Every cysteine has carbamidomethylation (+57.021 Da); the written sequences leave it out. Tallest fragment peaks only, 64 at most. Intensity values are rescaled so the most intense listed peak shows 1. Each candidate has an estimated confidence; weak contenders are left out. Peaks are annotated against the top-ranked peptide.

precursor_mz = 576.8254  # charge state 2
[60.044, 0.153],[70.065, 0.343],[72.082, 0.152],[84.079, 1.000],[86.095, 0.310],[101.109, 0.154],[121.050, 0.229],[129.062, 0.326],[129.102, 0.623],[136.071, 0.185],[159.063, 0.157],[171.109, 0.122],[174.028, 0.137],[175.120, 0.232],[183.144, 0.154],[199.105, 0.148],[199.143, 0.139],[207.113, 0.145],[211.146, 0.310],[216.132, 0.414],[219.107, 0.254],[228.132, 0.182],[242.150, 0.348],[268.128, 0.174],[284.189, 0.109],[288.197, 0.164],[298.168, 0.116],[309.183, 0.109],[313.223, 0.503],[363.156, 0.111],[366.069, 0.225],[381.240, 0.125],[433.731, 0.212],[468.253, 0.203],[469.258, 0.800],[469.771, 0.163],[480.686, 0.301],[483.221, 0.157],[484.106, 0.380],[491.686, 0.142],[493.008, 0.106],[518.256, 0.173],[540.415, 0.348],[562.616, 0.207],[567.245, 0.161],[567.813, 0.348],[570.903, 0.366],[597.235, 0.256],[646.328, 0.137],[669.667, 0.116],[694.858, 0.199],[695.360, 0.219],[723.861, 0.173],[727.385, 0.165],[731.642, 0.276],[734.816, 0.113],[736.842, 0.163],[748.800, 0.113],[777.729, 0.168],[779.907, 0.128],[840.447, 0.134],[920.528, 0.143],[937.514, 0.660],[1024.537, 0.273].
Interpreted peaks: imm(S) at 60.044 | imm(P) at 70.065 | imm(K-NH3) at 84.079 | imm(L/I) at 86.095 | a1 at 101.109 | y1-H2O at 129.102 | b2-NH3 at 199.105 | b2 at 216.132 | b8^2 at 468.253 | y8^2 at 469.258 | precursor-H2O^2 at 567.813 | y6 at 727.385 | y7 at 840.447 | y8 at 937.514 | y9 at 1024.537
Peptide call: KSPLFSQFAK
Posterior probability: 0.99
Modified residues: none; Molecular formula: C55H85N13O14; Mass error: +2.0 ppm; Explained intensity: 37%; Backbone bonds with an ion: 5 of 9; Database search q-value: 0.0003; Protein match: ATP synthase subunit O (L484_012522, W9QMG5); Protein positions: 137-146; Residues whose order the peaks leave open: F5-F8, A9-K10

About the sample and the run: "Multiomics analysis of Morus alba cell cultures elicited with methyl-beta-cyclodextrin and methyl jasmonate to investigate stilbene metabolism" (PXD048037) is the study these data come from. Species of origin: Morus alba. Sample details: material: suspension culture cells; extract: total protein, phenol extraction, tryptic digest; time: 24 h. Enzymatic digestion was performed using trypsin. Spectra from 6550 iFunnel Q-TOF LC/MS, fragmentation method CID.